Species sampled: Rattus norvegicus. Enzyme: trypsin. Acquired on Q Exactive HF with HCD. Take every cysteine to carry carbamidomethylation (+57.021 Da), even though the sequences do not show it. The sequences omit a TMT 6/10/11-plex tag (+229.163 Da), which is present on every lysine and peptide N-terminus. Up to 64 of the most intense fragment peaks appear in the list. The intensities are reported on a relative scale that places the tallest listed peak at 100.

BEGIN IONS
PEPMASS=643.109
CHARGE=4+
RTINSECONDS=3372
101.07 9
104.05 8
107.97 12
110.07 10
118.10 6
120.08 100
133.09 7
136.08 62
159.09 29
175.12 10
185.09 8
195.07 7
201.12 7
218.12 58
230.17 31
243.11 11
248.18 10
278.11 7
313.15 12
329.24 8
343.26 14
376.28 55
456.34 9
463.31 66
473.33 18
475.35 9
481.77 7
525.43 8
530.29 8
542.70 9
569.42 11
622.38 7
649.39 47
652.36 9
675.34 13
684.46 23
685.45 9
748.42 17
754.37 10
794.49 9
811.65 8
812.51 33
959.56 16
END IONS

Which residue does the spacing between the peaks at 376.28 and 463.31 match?
Taking the difference yields 87.03, in agreement with serine (S), residue mass 87.03.

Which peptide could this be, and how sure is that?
{"ILLDAGFTNELVQNYWSK": "99%"}

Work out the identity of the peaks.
{"immonium F": 120.08, "y2": 463.31, "immonium Y": 136.08, "y1": 376.28, "y3": 649.39, "b6": 812.51, "whole tag": 230.17, "immonium W": 159.09, "b4": 684.46, "b7": 959.56, "b1": 343.26, "internal QN": 243.11, "b3": 569.42, "b6-H2O": 794.49, "b2": 456.34, "immonium Q": 101.07, "internal NY": 278.11}

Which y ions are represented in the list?
y1, y2 and y3.